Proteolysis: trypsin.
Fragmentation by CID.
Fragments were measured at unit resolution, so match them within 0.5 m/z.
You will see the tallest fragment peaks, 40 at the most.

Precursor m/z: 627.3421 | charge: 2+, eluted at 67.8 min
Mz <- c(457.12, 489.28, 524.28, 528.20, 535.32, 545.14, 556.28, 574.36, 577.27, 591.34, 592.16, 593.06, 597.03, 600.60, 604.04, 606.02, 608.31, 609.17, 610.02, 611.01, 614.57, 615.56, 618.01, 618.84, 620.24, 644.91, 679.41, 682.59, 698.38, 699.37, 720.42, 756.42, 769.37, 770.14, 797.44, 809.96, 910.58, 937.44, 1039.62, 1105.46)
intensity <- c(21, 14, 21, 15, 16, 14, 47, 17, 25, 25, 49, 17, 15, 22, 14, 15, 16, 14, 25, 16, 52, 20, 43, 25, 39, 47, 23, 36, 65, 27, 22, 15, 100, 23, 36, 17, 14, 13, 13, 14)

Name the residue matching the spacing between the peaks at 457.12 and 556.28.
Delta = 99.16; match: valine (V) (residue mass 99.07).

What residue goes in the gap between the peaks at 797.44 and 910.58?
Subtraction gives 113.14, which matches the residue mass of leucine or isoleucine (L/I) (113.08).

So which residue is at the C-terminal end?
Lysine, symbol K.

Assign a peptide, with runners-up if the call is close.
#1 VDELVYFAGLK	99%

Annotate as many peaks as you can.
y5 = 535.32, y6 = 698.38, y7 = 797.44, y8 = 910.58, y9 = 1039.62, b4 = 457.12, b5 = 556.28, b8 = 937.44, p-18(2+) = 618.01, y6 iso1 = 699.37